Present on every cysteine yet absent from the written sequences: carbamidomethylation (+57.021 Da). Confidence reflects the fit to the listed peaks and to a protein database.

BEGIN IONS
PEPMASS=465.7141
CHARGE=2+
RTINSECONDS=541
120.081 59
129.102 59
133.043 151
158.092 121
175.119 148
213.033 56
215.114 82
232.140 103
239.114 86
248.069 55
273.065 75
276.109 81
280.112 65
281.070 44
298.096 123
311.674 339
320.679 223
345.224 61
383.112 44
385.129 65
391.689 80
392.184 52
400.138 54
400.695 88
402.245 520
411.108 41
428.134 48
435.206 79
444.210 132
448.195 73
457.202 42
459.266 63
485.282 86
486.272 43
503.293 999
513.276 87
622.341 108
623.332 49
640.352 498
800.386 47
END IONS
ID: (carb)-SCHTGLGR
Confidence in the match: 90%
Modifications: carbamylation on the N-terminus; Calculated mass: 929.4137 Da; Matched intensity: 79%; Measured neutral mass: 929.414 Da
Fragment ions: 503.293 y5, 402.245 y4, 640.352 y6, 311.674 y6-H2O 2+, 320.679 y6 2+, 133.043 C(cam) immonium, 175.119 y1, 298.096 int. CH, 158.092 y1-NH3, 622.341 y6-H2O, 232.140 y2, 400.695 y7 2+, 239.114 int. HT, 485.282 y5-H2O, 215.114 y2-NH3, 391.689 y7-H2O 2+, 273.065 b2-H2O, 345.224 y3, 400.138 a3, 392.184 y7-NH3 2+, 428.134 b3, 800.386 y7, 457.202 prec-NH3 2+

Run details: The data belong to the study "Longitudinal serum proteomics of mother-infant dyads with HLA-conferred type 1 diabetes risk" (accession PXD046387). Sample species: Homo sapiens. Serum diluted in 8 M urea, reduced (DTT), alkylated (IAA), trypsin digested, SepPak desalted; 500 ng on EASY-nLC 1200 with 40 cm C18 column, Q Exactive HF, data-dependent top-15 HCD. Experimental condition: material: serum; clinical group: HLA-conferred type 1 diabetes risk. Digestion protease: trypsin. Peptides were fragmented with HCD and the spectra were recorded on Q Exactive HF.